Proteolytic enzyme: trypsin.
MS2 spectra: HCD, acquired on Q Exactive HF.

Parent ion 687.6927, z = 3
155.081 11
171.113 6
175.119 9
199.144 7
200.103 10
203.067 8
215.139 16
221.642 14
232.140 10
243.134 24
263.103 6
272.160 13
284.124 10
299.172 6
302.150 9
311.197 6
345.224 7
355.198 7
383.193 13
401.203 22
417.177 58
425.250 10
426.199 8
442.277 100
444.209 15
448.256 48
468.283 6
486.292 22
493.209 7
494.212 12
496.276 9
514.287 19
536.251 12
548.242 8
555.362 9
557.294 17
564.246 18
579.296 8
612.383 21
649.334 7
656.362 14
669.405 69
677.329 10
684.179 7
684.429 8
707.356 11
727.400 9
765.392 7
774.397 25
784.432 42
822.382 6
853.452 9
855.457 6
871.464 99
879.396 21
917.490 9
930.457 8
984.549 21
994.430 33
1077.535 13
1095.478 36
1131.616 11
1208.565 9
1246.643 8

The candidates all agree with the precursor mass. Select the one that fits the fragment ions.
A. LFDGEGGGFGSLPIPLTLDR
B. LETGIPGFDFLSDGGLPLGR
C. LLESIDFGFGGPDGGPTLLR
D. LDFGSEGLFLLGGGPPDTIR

B, namely LETGIPGFDFLSDGGLPLGR.

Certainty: firm, 99%
Assignments: 175.119 y1 | 232.140 y2 | 345.224 y3 | 442.277 y4 | 221.642 y4^2+ | 555.362 y5 | 612.383 y6 | 669.405 y7 | 784.432 y8 | 871.464 y9 | 984.549 y10 | 1131.616 y11 | 1246.643 y12 | 774.397 y15^2+ | 243.134 b2 | 401.203 b4 | 514.287 b5 | 930.457 b9 | 1077.535 b10 | 425.250 y4-NH3 | 853.452 y9-H2O | 765.392 y15-H2O^2+ | 383.193 b4-H2O | 496.276 b5-H2O | 215.139 a2 | 486.292 a5 | 155.081 PG internal | 171.113 GI internal | 203.067 SD internal | 263.103 FD internal | 272.160 TGI internal | 302.150 PGF internal | 417.177 PGFD internal | 564.246 PGFDF internal | 677.329 PGFDFL internal